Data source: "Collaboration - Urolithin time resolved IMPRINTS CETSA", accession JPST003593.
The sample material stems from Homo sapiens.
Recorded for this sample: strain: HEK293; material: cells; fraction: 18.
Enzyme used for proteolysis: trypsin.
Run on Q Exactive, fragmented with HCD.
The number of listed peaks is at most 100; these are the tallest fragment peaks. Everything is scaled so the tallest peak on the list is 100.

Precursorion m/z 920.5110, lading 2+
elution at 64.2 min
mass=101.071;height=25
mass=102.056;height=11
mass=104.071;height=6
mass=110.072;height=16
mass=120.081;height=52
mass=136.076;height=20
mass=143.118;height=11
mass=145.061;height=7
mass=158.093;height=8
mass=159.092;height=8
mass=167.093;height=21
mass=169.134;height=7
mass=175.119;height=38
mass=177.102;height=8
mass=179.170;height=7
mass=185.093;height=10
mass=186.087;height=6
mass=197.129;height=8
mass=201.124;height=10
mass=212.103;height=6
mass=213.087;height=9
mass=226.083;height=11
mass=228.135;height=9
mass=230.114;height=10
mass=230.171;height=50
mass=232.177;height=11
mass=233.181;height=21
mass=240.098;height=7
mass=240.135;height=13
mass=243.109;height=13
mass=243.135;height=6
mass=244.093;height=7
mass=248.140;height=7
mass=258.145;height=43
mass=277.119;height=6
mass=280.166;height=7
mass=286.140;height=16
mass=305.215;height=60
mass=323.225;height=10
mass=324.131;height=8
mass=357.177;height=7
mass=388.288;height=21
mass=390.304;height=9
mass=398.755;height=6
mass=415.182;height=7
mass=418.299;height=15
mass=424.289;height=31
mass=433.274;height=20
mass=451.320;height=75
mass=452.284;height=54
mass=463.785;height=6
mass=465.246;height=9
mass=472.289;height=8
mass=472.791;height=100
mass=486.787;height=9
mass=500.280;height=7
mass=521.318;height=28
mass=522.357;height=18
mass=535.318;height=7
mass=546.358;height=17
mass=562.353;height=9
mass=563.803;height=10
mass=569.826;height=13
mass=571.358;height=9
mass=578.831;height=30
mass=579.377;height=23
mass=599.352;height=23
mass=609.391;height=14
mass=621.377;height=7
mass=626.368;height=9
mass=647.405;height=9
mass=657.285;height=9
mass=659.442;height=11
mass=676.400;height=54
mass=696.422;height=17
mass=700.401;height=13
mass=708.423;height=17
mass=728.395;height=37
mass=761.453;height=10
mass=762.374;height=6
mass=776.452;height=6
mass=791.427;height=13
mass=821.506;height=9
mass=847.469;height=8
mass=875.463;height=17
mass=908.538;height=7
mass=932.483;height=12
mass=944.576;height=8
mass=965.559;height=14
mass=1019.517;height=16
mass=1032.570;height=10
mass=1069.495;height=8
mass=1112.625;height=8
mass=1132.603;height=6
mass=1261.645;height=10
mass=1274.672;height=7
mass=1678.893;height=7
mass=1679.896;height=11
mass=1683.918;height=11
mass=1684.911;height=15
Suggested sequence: (tmtpro)-FFEFGSLEQK(tmtpro) 99%
Formula: C75[13C]14H132N14[15N]4O23; Calculated monoisotopic mass: 1839.0064 Da; Bond coverage: 9 of 9; Source protein: Pumilio homolog 1 (PUM1, Q14671); Location: 905-914; Precursor neutral mass: 1839.007 Da; Residues the ladder does not order: none
Ion assignments:
* 451.320 = y1
* 579.377 = y2
* 708.423 = y3
* 821.506 = y4
* 908.538 = y5
* 965.559 = y6
* 1112.625 = y7
* 452.284 = b1
* 599.352 = b2
* 728.395 = b3
* 875.463 = b4
* 932.483 = b5
* 1019.517 = b6
* 1132.603 = b7
* 1261.645 = b8
* 562.353 = y2-NH3
* 424.289 = a1
* 571.358 = a2
* 700.401 = a3
* 847.469 = a4
* 240.135 = GSL-H2O internal
* 258.145 = GSL internal
* 101.071 = imm. Q
* 102.056 = imm. E
* 120.081 = imm. F
* 305.215 = cleaved tag